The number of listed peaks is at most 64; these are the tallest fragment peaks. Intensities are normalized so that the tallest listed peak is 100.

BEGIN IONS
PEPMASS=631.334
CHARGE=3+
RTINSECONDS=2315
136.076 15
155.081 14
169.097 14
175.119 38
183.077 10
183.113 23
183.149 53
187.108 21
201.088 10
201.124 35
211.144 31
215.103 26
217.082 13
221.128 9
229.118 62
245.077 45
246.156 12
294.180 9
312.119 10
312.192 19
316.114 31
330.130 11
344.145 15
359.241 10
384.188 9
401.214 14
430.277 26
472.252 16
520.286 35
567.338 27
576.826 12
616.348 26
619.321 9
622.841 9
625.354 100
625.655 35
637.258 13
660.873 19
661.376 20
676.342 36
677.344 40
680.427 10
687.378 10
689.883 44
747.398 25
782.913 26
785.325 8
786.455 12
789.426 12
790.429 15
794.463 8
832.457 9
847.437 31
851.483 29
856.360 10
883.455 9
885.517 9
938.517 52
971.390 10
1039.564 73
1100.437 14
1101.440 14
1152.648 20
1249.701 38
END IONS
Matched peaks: AP internal (169.097), y1 (175.119), EA-H2O internal (183.077), PL-CO internal (183.149), DV-CO internal (187.108), EA internal (201.088), a2 (201.124), PL internal (211.144), DV internal (215.103), DE-CO internal (217.082), b2 (229.118), DE internal (245.077), y2 (246.156), PLT-H2O internal (294.180), PLT internal (312.192), DEA internal (316.114), DVD internal (330.130), VDE internal (344.145), y3 (359.241), y4 (430.277), y10++ (520.286), y5 (567.338), y11++ (576.826), y12-H2O++ (616.348), y12++ (625.354), parent-NH3+++ (625.655), y13++ (660.873), y13++ isotope (661.376), y6 (680.427), y15++ (782.913), y7 (794.463), y8 (851.483), y9 (938.517), y10 (1039.564), y11 (1152.648), y12 (1249.701)
Proposed sequence: LDVDEAPLTSGNLHALAR (prob. 0.99)
Calculated monoisotopic mass: 1890.9799 Da | Backbone bonds with an ion: 15 of 17 | Organism: Myxococcus xanthus

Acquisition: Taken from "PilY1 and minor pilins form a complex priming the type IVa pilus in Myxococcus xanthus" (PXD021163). Taxonomy: Myxococcus xanthus DK 1622. The study asks how PilY1 and four minor pilins contribute to type IVa pilus extension in Myxococcus xanthus. Label-free proteomics was used on whole-cell extracts of cells grown on CTT agar and on pull-downs of tagged PilY1.3 or PilW3 against tagged GFP controls, to find interaction partners within the pilus machine. Recorded for this sample: strain: DK1622 derivative. Digestion enzyme: trypsin. MS instrument: Q Exactive.